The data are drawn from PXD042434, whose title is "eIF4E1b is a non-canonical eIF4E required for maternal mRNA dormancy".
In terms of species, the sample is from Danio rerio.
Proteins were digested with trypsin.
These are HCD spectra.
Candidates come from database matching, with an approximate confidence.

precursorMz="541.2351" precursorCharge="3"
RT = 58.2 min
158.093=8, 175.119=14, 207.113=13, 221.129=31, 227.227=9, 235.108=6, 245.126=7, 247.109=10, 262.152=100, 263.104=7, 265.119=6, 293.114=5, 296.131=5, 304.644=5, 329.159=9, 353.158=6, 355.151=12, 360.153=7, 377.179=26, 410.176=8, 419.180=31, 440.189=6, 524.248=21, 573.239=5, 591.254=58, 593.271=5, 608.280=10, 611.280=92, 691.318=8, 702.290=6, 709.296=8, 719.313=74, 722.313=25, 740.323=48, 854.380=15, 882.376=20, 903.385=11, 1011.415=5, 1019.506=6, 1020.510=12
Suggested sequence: GDRFDQYESFDSR, 99%
Modifications: none
Calculated monoisotopic mass: 1620.6805 Da
Bonds covered: 9 of 12
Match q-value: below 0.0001
Precursor neutral mass: 1620.683 Da
Fragment matches:
175.119,y1
262.152,y2
377.179,y3
524.248,y4
611.280,y5
740.323,y6
903.385,y7
329.159,b3
591.254,b5
296.131,b5++
719.313,b6
882.376,b7
1011.415,b8
158.093,y1-NH3
245.126,y2-NH3
593.271,y5-H2O
722.313,y6-H2O
573.239,b5-H2O
702.290,b6-NH3
691.318,a6
854.380,a7
207.113,int(SF-CO)
235.108,int(SF)
263.104,int(FD)
265.119,int(YE-CO)
293.114,int(YE)